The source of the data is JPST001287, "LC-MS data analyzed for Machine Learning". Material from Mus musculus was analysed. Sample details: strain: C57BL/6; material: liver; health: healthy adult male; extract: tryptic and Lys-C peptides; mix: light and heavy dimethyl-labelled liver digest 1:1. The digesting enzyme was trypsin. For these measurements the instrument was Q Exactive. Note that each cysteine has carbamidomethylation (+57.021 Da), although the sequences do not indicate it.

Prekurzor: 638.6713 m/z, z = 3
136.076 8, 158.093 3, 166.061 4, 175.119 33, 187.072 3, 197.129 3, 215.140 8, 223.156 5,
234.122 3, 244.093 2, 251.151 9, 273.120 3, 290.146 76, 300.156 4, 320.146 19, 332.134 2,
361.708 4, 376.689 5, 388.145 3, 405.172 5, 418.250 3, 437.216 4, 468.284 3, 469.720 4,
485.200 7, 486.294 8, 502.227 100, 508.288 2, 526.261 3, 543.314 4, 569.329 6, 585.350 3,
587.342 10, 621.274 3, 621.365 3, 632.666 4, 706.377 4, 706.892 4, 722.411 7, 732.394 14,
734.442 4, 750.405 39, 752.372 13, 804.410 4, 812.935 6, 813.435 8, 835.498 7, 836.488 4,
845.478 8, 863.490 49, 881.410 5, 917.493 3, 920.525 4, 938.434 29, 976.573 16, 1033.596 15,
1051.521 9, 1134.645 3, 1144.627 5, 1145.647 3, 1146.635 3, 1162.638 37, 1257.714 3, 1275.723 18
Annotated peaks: {"y1 +R": 175.119, "y2 +D": 290.146, "y3 +D": 405.172, "y4 +P": 502.227, "y5++ +H": 320.146, "y6 +L": 752.372, "y6++": 376.689, "y7 +E": 881.410, "y8 +G": 938.434, "y8++": 469.720, "y9 +I": 1051.521, "y9++": 526.261, "b4": 486.294, "b5 +T": 587.342, "b6 +Y": 750.405, "b7 +I": 863.490, "b8 +I": 976.573, "b9 +G": 1033.596, "b10 +E": 1162.638, "b11 +L": 1275.723, "b12++ +H": 706.892, "b14++ +PD": 812.935, "y1-NH3": 158.093, "y2-NH3": 273.120, "y3-NH3": 388.145, "y4-NH3": 485.200, "y5-H2O": 621.274, "b4-H2O": 468.284, "b5-H2O": 569.329, "b6-H2O": 732.394, "b7-H2O": 845.478, "b10-H2O": 1144.627, "b11-H2O": 1257.714, "a2": 215.140, "a6": 722.411, "a7": 835.498, "a10": 1134.645, "precursor-H2O+++": 632.666, "internal-GE": 187.072, "internal-LH-CO": 223.156, "internal-LH": 251.151, "internal-IGE": 300.156, "internal-GELH": 437.216, "immonium Y": 136.076, "b14++ 13C": 813.435}
ID: ELSK(+28.03)TYIIGELHPDDR
Assignment confidence: 0.85
Competing matches: n/a
Mods: dimethylation on K4 | Theoretical neutral mass: 1912.9894 Da | Mass error: +1.4 ppm | Matched intensity: 91% | Backbone bonds with an ion: 12 of 15 | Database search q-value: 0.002 | Protein's organism: Mus musculus | Neutral mass: 1912.992 Da